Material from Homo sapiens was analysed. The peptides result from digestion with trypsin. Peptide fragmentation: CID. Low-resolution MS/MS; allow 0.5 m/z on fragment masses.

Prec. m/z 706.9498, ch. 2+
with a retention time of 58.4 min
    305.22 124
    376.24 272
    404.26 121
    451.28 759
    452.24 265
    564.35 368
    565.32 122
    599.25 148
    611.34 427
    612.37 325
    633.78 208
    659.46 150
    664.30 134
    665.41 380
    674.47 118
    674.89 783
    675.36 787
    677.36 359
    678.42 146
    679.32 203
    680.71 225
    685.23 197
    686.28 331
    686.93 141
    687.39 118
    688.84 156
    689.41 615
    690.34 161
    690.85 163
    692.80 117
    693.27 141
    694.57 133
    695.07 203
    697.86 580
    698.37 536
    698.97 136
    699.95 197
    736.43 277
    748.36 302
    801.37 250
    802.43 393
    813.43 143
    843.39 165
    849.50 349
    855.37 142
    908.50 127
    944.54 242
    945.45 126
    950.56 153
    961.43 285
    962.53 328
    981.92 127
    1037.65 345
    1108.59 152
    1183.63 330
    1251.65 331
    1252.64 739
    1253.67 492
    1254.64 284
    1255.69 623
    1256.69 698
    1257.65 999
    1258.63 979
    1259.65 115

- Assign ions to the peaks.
  y1 at 451.28; y2 at 564.35; y3 at 665.41; y4 at 736.43; y5 at 849.50; y6 at 950.56; y7 at 1037.65; b1 at 376.24; b4 at 677.36; b5 at 748.36; b7 at 962.53; b4-H2O at 659.46; b7-H2O at 944.54; parent-H2O²⁺ at 697.86; y1 13C at 452.24; y2 13C at 565.32; b4 13C at 678.42; b7-H2O 13C at 945.45

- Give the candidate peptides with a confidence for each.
  [+304.2071]-ASTLATLK[+304.2071]
Confidence: 0.99

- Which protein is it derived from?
  Period circadian protein homolog 2 (PER2, O15055), residues 132 to 139.

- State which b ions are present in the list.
  b1, b4, b5 and b7.

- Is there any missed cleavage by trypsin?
  There are none.